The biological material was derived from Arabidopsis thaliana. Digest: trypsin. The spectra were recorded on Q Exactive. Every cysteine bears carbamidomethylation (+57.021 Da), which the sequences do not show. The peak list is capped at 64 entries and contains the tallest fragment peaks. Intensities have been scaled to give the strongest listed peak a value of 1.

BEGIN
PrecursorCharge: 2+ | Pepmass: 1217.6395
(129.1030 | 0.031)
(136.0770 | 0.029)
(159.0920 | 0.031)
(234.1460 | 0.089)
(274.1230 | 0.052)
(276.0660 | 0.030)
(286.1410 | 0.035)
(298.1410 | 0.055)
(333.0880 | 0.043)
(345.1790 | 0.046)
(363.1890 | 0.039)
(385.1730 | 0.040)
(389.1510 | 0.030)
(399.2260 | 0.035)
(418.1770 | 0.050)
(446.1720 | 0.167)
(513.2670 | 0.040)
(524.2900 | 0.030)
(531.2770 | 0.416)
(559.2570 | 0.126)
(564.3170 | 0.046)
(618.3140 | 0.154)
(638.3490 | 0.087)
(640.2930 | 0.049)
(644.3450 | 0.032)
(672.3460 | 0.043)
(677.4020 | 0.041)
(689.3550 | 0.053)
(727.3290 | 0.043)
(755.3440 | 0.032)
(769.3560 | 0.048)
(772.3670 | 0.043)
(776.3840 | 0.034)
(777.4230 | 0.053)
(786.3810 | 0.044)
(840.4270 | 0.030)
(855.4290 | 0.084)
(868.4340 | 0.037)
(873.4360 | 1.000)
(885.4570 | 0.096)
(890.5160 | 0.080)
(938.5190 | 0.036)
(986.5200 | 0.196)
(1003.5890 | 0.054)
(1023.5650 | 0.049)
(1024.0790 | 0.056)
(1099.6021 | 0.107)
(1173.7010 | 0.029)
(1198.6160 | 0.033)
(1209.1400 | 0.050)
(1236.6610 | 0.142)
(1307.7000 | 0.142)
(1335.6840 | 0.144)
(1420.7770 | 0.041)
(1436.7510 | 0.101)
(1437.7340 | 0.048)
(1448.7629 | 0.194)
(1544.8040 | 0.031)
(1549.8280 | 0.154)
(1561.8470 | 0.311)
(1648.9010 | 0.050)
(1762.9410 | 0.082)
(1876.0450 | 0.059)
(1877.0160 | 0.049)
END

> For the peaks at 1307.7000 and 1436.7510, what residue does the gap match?
Subtraction gives 129.0510, which matches the residue mass of glutamate (E) (129.0426).

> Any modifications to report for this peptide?
None.

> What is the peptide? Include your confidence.
ICDGILNVLEAHLIPSASPAESK 99%

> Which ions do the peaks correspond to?
y9 at 873.4360, y5 at 531.2770, b14 at 1561.8470, y10 at 986.5200, b13 at 1448.7629, b4 at 446.1720, y6 at 618.3140, y15 at 1549.8280, b12 at 1335.6840, y12 at 1236.6610, y13 at 1307.7000, b5 at 559.2570, y11 at 1099.6021, y14 at 1436.7510, b8 at 885.4570, y2 at 234.1460, y9-18 at 855.4290, y17 at 1762.9410, y18 at 1876.0450, int PAE at 298.1410, y7 at 689.3550, b2 at 274.1230, y16 at 1648.9010, precursor-17^2 at 1209.1400, a4 at 418.1770, y20^2 at 1023.5650, b7-17 at 769.3560, y3-18 at 345.1790, b7 at 786.3810, b6 at 672.3460, int CDG at 333.0880, a13 at 1420.7770, y5-18 at 513.2670, int SPAE at 385.1730, y3 at 363.1890, b8-17 at 868.4340, y18^2 at 938.5190, int DGI at 286.1410, int DGIL at 399.2260, y8 at 776.3840, b11 at 1198.6160, a6 at 644.3450, y1-18 at 129.1030, b14-17 at 1544.8040, int CD at 276.0660, b3 at 389.1510

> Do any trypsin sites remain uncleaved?
No.

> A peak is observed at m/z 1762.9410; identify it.
That's y17 at m/z 1762.9410, in other words the last 17 residues (NVLEAHLIPSASPAESK), charge 1+.